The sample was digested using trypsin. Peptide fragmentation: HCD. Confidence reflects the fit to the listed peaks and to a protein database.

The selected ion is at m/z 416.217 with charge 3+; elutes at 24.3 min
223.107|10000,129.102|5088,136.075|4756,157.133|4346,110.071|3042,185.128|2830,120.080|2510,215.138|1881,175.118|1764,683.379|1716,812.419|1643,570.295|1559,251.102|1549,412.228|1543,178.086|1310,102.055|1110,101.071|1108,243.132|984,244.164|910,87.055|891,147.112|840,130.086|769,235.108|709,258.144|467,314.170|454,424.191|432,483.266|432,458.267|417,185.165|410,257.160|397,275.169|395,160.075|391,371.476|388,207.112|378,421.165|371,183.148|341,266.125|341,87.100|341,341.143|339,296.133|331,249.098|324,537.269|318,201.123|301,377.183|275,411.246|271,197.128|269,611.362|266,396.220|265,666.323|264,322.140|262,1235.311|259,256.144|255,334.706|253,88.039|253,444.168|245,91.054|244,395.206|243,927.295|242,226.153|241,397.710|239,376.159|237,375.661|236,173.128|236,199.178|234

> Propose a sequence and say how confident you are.
SYALEISAHQK
P(correct): 0.99

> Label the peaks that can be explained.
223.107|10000 [a2],129.102|5088 [y1-H2O],136.075|4756 [immonium Y],157.133|4346 [int AL-CO],110.071|3042 [immonium H],185.128|2830 [int AL],120.080|2510 [?],215.138|1881 [int LE-CO],175.118|1764 [?],683.379|1716 [y6],812.419|1643 [y7],570.295|1559 [y5],251.102|1549 [b2],412.228|1543 [y3],178.086|1310 [?],102.055|1110 [immonium E],101.071|1108 [immonium Q],243.132|984 [int LE],244.164|910 [?],87.055|891 [?],147.112|840 [y1],130.086|769 [y1-NH3],235.108|709 [int YA],258.144|467 [y2-NH3],314.170|454 [int ALE],424.191|432 [int SAHQ],483.266|432 [y4],458.267|417 [?],185.165|410 [?],257.160|397 [y2-H2O],275.169|395 [y2],160.075|391 [?],371.476|388 [?],207.112|378 [int YA-CO],421.165|371 [?],183.148|341 [?],266.125|341 [int HQ],87.100|341 [?],341.143|339 [?],296.133|331 [int SAH],249.098|324 [?],537.269|318 [?],201.123|301 [int IS],377.183|275 [?],411.246|271 [?],197.128|269 [?],611.362|266 [?],396.220|265 [?],666.323|264 [?],322.140|262 [b3],1235.311|259 [?],256.144|255 [?],334.706|253 [?],88.039|253 [?],444.168|245 [?],91.054|244 [?],395.206|243 [y3-NH3],927.295|242 [?],226.153|241 [?],397.710|239 [y7-H2O^2],376.159|237 [?],375.661|236 [?],173.128|236 [int IS-CO],199.178|234 [?]